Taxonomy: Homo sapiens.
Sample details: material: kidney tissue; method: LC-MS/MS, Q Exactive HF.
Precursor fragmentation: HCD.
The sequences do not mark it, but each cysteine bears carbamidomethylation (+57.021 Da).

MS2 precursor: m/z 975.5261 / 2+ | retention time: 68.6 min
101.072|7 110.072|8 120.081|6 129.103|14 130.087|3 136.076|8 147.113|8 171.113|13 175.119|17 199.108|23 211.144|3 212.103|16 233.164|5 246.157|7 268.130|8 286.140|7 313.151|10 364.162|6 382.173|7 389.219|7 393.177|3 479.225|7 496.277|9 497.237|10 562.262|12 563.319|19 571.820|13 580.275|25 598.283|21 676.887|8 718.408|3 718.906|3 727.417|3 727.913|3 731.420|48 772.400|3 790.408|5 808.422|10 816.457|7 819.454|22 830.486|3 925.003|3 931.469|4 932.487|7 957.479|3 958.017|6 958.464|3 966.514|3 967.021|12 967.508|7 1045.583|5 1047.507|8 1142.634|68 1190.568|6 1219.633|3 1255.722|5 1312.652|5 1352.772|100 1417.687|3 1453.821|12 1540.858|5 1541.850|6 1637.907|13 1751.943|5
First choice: TPNPSTPLPNTVPQFIAR, 0.99
Elemental formula: C88H140N24O26; Theoretical neutral mass: 1949.0371 Da; Share of listed intensity explained: 79%; Protein: RNA-binding protein with multiple splicing (RBPMS, Q93062); Protein positions: 113-130; Precursor neutral mass: 1949.038 Da; Order taken from the database: N10-T11, P13-I16
Ions assigned: {"101.072": "Imm-Q", "120.081": "Imm-F", "171.113": "a2", "175.119": "y1", "199.108": "b2", "211.144": "int(PL)", "212.103": "int(PN)", "246.157": "y2", "268.130": "int(PST-18)", "286.140": "int(PST)", "313.151": "b3", "389.219": "int(QFI)", "393.177": "b4-17", "479.225": "b5-18", "496.277": "int(PSTPL)", "497.237": "b5", "571.820": "y10^2+", "580.275": "b6-18", "598.283": "b6", "676.887": "y12^2+", "718.408": "y13-18^2+", "718.906": "y13-17^2+", "727.417": "y13^2+", "727.913": "y13^2+ iso1", "731.420": "y6", "790.408": "b8-18", "808.422": "b8", "819.454": "y15^2+", "830.486": "y7", "925.003": "y17^2+", "966.514": "precursor-18^2+", "967.021": "precursor-17^2+", "1045.583": "y9", "1142.634": "y10", "1219.633": "b12", "1255.722": "y11", "1352.772": "y12", "1453.821": "y13", "1540.858": "y14", "1541.850": "y14 iso1", "1637.907": "y15", "1751.943": "y16"}